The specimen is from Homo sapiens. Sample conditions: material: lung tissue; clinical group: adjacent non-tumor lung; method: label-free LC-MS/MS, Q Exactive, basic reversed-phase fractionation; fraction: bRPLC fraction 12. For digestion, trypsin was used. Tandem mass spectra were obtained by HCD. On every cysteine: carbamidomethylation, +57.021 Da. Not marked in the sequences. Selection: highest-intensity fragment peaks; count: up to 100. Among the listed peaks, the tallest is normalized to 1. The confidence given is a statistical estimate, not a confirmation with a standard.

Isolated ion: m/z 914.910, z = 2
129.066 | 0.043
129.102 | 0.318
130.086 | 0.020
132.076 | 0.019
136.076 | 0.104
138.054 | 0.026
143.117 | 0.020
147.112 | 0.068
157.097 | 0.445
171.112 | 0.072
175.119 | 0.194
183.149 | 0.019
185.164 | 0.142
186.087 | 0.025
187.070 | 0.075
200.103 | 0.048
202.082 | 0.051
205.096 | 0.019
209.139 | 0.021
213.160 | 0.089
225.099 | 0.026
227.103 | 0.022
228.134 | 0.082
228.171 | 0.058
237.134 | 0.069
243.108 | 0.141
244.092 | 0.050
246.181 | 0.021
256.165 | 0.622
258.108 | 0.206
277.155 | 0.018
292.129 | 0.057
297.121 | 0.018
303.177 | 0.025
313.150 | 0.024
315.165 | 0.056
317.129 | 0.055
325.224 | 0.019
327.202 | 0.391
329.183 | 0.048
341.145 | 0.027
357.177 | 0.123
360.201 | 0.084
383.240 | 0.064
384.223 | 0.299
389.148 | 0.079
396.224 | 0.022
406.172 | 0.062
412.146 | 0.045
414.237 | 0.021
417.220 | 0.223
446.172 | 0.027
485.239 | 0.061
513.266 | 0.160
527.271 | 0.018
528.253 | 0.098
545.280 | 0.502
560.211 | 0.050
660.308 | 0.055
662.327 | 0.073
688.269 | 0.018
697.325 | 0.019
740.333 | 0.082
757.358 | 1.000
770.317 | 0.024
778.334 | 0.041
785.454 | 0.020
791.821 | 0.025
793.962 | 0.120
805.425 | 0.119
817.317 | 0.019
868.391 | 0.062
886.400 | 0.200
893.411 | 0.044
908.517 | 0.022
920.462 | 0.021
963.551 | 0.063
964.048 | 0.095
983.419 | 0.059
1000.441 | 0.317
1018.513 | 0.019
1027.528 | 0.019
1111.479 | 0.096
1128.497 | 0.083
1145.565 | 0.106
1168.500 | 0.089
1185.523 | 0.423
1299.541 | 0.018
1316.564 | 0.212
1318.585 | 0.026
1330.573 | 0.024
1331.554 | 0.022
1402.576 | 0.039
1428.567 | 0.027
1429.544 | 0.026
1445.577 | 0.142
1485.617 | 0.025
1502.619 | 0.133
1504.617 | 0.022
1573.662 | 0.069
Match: (carb)-LVAGEMGQNEPDQGGQR
Assignment confidence: highly likely
Modified residues: carbamylation on the N-terminus | Elemental formula: C72H117N25O29S | Calculated monoisotopic mass: 1827.8170 Da | Taxon: Homo sapiens | Precursor neutral mass: 1827.805 Da
Fragment ions: y1 (175.119), y2 (303.177), y3 (360.201), y4 (417.220), y5 (545.280), y6 (660.308), y7 (757.358), y8 (886.400), y9 (1000.441), y10 (1128.497), y11 (1185.523), y12 (1316.564), y14 (1502.619), y15 (1573.662), b1 (157.097), b2 (256.165), b3 (327.202), b4 (384.223), b5 (513.266), y5-17 (528.253), y7-17 (740.333), y8-18 (868.391), y9-17 (983.419), y10-17 (1111.479), y11-17 (1168.500), y12-17 (1299.541), y13-17 (1428.567), y15-18^2+ (778.334), a1 (129.102), a2 (228.171), int AG (129.066), int VA-28 (143.117), int VA (171.112), int GQ (186.087), int GE (187.070), int EP (227.103), int VAG (228.134), int QN (243.108), int NE (244.092), int AGE (258.108), int MGQ (317.129), int NEP (341.145), int VAGE (357.177), int AGEM (389.148), int EMGQ (446.172)